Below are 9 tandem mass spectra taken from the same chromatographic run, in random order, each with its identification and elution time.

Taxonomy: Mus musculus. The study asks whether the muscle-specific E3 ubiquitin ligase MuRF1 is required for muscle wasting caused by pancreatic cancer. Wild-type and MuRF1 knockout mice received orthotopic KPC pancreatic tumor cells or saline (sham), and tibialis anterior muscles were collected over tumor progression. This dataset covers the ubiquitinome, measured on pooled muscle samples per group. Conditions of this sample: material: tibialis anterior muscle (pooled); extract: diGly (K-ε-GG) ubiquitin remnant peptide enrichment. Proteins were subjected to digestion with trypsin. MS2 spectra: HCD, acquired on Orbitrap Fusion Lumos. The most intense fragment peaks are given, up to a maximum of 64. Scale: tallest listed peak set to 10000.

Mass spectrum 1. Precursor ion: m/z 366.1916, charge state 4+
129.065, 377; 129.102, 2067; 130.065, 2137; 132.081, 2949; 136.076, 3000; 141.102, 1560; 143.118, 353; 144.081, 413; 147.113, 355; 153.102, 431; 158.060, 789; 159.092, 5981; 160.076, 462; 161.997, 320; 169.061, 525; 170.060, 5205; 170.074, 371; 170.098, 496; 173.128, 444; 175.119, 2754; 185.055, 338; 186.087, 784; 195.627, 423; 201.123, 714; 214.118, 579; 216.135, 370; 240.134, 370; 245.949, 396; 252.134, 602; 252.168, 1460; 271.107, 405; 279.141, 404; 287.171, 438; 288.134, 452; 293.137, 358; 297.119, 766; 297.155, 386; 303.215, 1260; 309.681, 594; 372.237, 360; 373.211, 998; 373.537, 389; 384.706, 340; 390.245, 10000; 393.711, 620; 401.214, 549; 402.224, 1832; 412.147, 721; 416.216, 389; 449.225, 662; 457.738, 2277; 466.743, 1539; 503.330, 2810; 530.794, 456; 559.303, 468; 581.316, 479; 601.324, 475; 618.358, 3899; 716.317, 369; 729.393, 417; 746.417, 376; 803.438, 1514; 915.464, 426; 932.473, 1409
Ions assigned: 175.12 [y1] | 303.22 [y2] | 390.25 [y3] | 195.63 [y3^2] | 503.33 [y4] | 252.17 [y4^2] | 618.36 [y5] | 309.68 [y5^2] | 746.42 [y6] | 803.44 [y7] | 402.22 [y7^2] | 932.47 [y8] | 466.74 [y8^2] | 288.13 [b2] | 372.24 [y3-H2O] | 601.32 [y5-NH3] | 729.39 [y6-NH3] | 393.71 [y7-NH3^2] | 915.46 [y8-NH3] | 457.74 [y8-H2O^2] | 173.13 [internal IS-CO] | 186.09 [internal GQ] | 201.12 [internal IS] | 216.14 [internal SK] | 159.09 [imm. W]
Putative peptide: WTK[+114.0429]EGQDISKR
Match confidence: 0.99
Eluted at 19.2 min

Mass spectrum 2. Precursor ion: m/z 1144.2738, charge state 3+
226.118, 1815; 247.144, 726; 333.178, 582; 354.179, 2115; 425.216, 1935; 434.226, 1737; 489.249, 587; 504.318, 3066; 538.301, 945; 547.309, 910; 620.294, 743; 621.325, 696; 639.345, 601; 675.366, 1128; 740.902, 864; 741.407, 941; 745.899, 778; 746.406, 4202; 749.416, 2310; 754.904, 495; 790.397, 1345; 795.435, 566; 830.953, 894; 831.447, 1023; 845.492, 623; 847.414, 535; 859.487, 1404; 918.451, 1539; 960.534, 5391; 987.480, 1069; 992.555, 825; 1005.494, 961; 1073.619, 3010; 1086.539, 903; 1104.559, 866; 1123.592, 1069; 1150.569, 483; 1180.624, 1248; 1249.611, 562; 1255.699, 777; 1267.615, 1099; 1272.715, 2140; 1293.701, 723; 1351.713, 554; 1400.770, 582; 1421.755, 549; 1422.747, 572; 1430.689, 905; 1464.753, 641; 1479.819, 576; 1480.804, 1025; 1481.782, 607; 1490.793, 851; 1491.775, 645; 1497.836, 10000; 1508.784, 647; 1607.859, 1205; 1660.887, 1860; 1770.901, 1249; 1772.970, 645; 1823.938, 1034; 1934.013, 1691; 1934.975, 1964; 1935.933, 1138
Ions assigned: 333.18 [y3] | 434.23 [y4] | 547.31 [y5] | 675.37 [y6] | 746.41 [y7] | 859.49 [y8] | 960.53 [y9] | 1073.62 [y10] | 1272.72 [y12] | 1400.77 [y13] | 1497.84 [y14] | 749.42 [y14^2] | 1660.89 [y15] | 830.95 [y15^2] | 1823.94 [y16] | 504.32 [b4] | 845.49 [b7] | 992.56 [b8] | 1123.59 [b9] | 1180.62 [b10] | 1293.70 [b11] | 1421.76 [b13] | 1508.78 [b14] | 754.90 [b14^2] | 1607.86 [b15] | 1770.90 [b16] | 1934.01 [b17] | 1255.70 [y12-NH3] | 1479.82 [y14-H2O] | 1480.80 [y14-NH3] | 740.90 [y14-NH3^2] | 1490.79 [b14-H2O] | 1491.78 [b14-NH3] | 745.90 [b14-H2O^2] | 795.44 [b15-H2O^2] | 226.12 [internal PQ] | 354.18 [internal PQQ] | 425.22 [internal PQQA] | 489.25 [internal PPFF] | 538.30 [internal PQQAI] | 639.35 [internal PQQAIT] | 741.41 [y14-NH3^2 isotope] | 1422.75 [b13 isotope]
Putative peptide: KLVYPPFFMGLGASVYYPQQAITIAQITGEK
Match confidence: 0.99
Eluted at 83.5 min

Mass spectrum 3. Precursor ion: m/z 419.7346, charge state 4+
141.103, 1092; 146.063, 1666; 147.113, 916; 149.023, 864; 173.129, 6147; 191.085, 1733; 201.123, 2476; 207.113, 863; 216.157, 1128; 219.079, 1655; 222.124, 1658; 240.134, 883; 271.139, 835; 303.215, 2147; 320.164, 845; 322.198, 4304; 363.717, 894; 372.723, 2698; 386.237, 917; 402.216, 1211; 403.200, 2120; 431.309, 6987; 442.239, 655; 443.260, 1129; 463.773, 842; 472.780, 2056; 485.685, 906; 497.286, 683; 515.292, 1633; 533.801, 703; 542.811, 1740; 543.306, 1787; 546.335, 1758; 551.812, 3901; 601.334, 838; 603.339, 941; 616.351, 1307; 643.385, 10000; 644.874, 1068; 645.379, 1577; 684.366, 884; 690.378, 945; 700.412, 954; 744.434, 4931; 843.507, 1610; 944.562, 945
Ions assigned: 147.11 [y1] | 303.22 [y2] | 431.31 [y3] | 216.16 [y3^2] | 546.34 [y4] | 643.39 [y5] | 322.20 [y5^2] | 744.43 [y6] | 372.72 [y6^2] | 843.51 [y7] | 944.56 [y8] | 472.78 [y8^2] | 551.81 [y10^2] | 219.08 [b2] | 363.72 [y6-H2O^2] | 463.77 [y8-H2O^2] | 542.81 [y10-H2O^2] | 543.31 [y10-NH3^2] | 191.09 [a2] | 173.13 [internal SL-CO] | 201.12 [internal SL] | 443.26 [internal SLK[+114.0429]] | 497.29 [internal PDKR]
Putative peptide: MSLK[+114.0429]GTTVTPDKRK
Match confidence: 0.99
Eluted at 25.2 min

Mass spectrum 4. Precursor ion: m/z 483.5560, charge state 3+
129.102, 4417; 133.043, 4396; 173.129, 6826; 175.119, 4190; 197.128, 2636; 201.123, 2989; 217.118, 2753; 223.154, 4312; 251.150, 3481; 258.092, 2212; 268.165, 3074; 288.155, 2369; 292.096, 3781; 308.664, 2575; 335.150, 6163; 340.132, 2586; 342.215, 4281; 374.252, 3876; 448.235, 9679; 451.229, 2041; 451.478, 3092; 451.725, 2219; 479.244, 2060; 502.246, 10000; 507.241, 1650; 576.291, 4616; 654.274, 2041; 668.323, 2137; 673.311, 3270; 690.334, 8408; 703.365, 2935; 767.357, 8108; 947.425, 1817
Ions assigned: 175.12 [y1] | 335.15 [y2] | 448.24 [y3] | 576.29 [y4] | 690.33 [y5] | 947.43 [y7] | 342.22 [b2] | 502.25 [b3] | 673.31 [y5-NH3] | 258.09 [internal C[+57.0215]P] | 133.04 [imm. C(cam)]
Putative peptide: K[+114.0429]VC[+57.0215]PC[+57.0215]NQLC[+57.0215]R
Match confidence: 0.99
Eluted at 23.5 min

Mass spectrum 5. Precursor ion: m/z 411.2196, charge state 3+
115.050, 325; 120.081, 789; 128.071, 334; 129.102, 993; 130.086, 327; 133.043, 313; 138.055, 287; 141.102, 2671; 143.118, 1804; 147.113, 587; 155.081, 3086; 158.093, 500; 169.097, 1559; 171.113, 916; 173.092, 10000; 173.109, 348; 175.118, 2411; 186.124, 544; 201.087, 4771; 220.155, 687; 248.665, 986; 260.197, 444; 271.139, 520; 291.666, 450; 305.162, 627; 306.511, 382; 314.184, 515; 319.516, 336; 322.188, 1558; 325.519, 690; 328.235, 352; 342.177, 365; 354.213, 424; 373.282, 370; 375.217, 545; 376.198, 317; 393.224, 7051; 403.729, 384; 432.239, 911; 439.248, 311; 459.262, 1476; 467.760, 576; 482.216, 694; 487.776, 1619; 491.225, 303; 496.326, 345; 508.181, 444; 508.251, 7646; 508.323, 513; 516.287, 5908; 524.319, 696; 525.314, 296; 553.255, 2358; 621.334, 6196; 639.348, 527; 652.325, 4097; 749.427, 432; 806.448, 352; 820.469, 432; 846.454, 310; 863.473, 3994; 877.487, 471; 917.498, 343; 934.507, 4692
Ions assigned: 175.12 [y1] | 322.19 [y2] | 393.22 [y3] | 508.25 [y4] | 621.33 [y5] | 863.47 [y6] | 432.24 [y6^2] | 934.51 [y7] | 467.76 [y7^2] | 516.29 [y8^2] | 201.09 [b2] | 158.09 [y1-NH3] | 305.16 [y2-NH3] | 376.20 [y3-NH3] | 491.23 [y4-NH3] | 846.45 [y6-NH3] | 173.09 [a2] | 141.10 [internal PA-CO] | 169.10 [internal PA] | 314.18 [internal AK[+114.0429]] | 524.32 [internal PAK[+114.0429]I] | 639.35 [internal PAK[+114.0429]ID] | 120.08 [imm. F]
Putative peptide: AEPAK[+114.0429]IDAFR
Match confidence: 0.99
Eluted at 35.1 min

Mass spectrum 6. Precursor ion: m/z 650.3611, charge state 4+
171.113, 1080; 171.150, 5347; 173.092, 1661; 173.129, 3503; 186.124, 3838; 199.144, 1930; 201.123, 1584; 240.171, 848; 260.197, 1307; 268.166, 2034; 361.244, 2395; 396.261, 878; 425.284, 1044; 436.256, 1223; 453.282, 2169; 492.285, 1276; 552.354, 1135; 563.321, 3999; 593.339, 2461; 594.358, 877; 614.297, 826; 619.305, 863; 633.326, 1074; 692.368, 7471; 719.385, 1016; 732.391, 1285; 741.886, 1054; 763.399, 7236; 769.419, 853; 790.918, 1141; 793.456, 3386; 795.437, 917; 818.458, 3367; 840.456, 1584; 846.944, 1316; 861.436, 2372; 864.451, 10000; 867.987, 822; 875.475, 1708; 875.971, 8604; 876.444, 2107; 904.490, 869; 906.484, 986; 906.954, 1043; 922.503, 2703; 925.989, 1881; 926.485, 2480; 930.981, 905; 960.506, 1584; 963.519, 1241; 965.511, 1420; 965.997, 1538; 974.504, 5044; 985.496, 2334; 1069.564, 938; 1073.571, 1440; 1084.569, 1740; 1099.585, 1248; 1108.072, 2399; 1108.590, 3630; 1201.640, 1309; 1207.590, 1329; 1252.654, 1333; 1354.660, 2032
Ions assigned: 260.20 [y2] | 361.24 [y3] | 492.29 [y4] | 563.32 [y5] | 692.37 [y6] | 763.40 [y7] | 864.45 [y8] | 963.52 [y9] | 1207.59 [y11] | 1354.66 [y12] | 741.89 [y13^2] | 846.94 [y15^2] | 875.48 [y16^2] | 925.99 [y17^2] | 974.50 [y18^2] | 1108.07 [y21^2] | 199.14 [b2] | 818.46 [b16^2] | 867.99 [b17^2] | 965.51 [y18-H2O^2] | 966.00 [y18-NH3^2] | 1099.59 [y21-NH3^2] | 171.15 [a2] | 171.11 [internal GI] | 173.09 [internal TA] | 173.13 [internal VT-CO] | 186.12 [internal GK] | 201.12 [internal VT] | 268.17 [internal PGI] | 396.26 [internal KPGI] | 594.36 [internal PTGPIK] | 926.49 [y17^2 isotope]
Putative peptide: VVGKPGIPTGPIKFDEVTAEAMTLK
Match confidence: 0.99
Eluted at 62.3 min

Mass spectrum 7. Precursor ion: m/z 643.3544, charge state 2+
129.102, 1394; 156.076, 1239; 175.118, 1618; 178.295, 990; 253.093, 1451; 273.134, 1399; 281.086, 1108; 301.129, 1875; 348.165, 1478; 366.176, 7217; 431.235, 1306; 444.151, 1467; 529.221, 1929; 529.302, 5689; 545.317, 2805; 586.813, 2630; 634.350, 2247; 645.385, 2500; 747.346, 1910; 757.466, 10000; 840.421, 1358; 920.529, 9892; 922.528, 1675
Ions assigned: 175.12 [y1] | 545.32 [y3] | 757.47 [y5] | 920.53 [y6] | 529.30 [y7^2] | 586.81 [y8^2] | 366.18 [b3] | 348.17 [b3-H2O] | 634.35 [prec-H2O^2] | 253.09 [internal DH] | 273.13 [internal HY-CO] | 301.13 [internal HY]
Putative peptide: IDHYIVQK[+114.0429]R
Match confidence: 0.99
Eluted at 23.7 min

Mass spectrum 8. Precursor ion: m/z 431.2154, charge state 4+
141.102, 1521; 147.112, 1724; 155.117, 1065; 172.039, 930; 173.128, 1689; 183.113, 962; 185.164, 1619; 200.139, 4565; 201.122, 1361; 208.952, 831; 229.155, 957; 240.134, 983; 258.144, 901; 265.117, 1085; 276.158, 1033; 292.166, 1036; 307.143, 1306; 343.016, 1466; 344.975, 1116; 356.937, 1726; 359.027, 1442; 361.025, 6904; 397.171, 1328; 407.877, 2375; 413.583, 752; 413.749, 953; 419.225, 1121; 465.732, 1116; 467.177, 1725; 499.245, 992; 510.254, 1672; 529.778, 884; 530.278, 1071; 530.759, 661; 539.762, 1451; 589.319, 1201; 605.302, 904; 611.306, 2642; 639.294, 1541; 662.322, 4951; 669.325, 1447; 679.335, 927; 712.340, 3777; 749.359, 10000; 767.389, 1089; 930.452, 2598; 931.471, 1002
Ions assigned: 147.11 [y1] | 276.16 [y2] | 510.25 [y4] | 639.29 [y5] | 767.39 [y6] | 930.45 [y7] | 465.73 [y7^2] | 529.78 [y8^2] | 611.31 [y9^2] | 407.88 [y9^3] | 712.34 [y11^2] | 258.14 [y2-H2O] | 200.14 [a2] | 530.28 [y8^2 isotope]
Putative peptide: NIASDYKYKEAYEK
Match confidence: 0.99
Eluted at 27.2 min

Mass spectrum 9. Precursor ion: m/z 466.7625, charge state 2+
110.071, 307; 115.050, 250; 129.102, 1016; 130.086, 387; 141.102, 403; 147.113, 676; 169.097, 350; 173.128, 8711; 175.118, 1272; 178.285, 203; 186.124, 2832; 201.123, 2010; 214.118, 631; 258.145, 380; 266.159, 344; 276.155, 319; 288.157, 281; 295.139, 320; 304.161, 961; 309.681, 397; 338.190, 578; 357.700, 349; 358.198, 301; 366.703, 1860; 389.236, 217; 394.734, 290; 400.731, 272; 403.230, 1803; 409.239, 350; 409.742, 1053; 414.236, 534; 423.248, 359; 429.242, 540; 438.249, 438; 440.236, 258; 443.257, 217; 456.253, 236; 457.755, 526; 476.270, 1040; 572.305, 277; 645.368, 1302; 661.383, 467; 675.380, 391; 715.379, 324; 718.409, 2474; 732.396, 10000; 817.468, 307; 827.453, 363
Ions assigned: 175.12 [y1] | 304.16 [y2] | 403.23 [y3] | 645.37 [y4] | 732.40 [y5] | 366.70 [y5^2] | 423.25 [y6^2] | 201.12 [b2] | 288.16 [b3] | 715.38 [y5-NH3] | 357.70 [y5-H2O^2] | 414.24 [y6-H2O^2] | 173.13 [a2] | 457.76 [prec-H2O^2] | 429.24 [internal SK[+114.0429]V]
Putative peptide: SLSK[+114.0429]VER
Match confidence: 0.99
Eluted at 15.7 min